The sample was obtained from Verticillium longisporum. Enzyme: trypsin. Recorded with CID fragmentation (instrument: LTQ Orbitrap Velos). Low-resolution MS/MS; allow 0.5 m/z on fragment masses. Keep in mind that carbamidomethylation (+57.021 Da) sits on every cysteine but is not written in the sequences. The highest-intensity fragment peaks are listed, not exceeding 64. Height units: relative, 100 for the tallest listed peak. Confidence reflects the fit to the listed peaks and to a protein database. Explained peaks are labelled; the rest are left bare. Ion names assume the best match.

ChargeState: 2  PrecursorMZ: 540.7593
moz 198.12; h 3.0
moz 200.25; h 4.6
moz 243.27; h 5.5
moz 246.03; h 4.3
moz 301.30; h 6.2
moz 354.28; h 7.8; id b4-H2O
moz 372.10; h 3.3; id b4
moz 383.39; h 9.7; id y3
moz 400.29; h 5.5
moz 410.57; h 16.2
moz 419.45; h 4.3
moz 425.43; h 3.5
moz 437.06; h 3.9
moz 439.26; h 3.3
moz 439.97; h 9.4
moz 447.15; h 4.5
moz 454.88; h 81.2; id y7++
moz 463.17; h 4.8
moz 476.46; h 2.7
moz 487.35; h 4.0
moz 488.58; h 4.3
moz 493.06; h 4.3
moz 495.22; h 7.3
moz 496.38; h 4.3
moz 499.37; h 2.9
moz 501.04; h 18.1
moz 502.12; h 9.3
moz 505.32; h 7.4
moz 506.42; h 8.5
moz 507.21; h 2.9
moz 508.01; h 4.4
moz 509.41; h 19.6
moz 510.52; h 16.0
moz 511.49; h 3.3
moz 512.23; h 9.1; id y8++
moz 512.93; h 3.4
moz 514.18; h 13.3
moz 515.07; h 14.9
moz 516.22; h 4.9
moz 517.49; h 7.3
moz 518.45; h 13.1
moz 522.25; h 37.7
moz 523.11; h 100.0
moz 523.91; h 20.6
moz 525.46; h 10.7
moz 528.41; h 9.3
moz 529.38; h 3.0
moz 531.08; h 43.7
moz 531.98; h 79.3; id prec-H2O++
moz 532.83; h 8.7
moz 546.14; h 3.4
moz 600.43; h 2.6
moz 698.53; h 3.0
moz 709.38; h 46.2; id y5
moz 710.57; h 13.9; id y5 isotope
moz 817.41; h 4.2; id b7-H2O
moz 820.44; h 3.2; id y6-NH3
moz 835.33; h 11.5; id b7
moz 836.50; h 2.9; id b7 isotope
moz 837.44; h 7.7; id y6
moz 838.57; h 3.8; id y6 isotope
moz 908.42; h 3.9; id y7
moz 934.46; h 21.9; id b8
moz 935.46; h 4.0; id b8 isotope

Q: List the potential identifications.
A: GDAQYYHVK - confident

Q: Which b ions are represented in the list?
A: b4, b7 and b8.

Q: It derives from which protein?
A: DUF427 domain-containing protein (BN1708_010819, A0A0G4KUK4), residues 1292 to 1300 (not unique: other genes encoding it, 1).